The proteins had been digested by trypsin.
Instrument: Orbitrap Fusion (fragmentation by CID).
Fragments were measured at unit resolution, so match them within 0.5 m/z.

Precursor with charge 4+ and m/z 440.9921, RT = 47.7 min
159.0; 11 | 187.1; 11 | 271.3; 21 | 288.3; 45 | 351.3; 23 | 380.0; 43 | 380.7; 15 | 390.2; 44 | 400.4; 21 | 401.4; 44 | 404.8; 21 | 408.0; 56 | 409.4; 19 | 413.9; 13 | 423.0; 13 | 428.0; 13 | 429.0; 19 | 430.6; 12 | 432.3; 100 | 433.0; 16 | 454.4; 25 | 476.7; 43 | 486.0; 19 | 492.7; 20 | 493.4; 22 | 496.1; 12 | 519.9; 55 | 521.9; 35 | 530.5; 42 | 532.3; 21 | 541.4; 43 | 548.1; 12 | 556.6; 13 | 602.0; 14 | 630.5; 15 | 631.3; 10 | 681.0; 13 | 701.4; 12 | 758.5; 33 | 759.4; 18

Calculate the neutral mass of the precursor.
1759.939 Da, the result of (m/z minus 1.00728) times 4.

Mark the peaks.
159.0 a2
187.1 b2
288.3 y2
401.4 y3
454.4 b13+++
521.9 b10++
532.3 b5
602.0 b11++
630.5 b12++
681.0 b13++
701.4 y6-H2O

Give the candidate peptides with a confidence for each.
DAAHHVQLLGC[Carbamidomethyl]GTILR, probability 99%

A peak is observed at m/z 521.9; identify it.
Peak m/z 521.9 -> b10++: the first 10 residues (DAAHHVQLLG), charge 2+.